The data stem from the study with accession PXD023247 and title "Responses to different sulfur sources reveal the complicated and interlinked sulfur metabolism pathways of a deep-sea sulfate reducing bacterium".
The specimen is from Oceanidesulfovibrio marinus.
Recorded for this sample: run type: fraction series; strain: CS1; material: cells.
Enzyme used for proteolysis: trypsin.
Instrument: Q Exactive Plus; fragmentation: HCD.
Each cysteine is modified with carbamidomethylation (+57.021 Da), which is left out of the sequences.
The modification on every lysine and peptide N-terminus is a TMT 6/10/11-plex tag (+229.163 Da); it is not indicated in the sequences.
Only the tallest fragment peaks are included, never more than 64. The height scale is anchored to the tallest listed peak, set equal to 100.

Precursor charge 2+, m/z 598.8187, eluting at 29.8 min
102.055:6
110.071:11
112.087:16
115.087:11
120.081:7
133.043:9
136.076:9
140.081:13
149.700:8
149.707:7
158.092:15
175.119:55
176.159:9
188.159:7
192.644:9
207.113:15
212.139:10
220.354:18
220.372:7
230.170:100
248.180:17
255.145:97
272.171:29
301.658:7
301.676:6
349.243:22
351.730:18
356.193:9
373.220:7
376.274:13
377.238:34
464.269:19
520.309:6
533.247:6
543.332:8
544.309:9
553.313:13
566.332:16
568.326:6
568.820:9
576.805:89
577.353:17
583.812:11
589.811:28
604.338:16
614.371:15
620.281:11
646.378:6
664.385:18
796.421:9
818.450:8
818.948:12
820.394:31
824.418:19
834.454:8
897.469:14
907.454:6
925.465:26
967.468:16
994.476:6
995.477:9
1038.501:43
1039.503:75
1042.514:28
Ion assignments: 230.17 tag ion, 255.15 y2-NH3, 175.12 y1, 377.24 b1, 820.39 y7, 272.17 y2, 589.81 precursor-H2O 2+, 925.47 b6, 349.24 a1, 464.27 b2, 824.42 b5, 664.39 b4, 577.35 b3, 112.09 Imm-R-NH3, 158.09 y1-NH3, 897.47 a6, 620.28 y5, 133.04 Imm-C(cam), 356.19 y3-NH3, 796.42 a5, 120.08 Imm-F, 373.22 y3, 646.38 b4-H2O, 907.45 b6-H2O, 533.25 y4
Suggested sequence: FSLSCTPR - high, 99%
Calculated monoisotopic mass: 1195.6222 Da | Share of listed intensity explained: 50% | Cleavages seen: 7 of 7 | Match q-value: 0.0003 | Observed mass: 1195.623 Da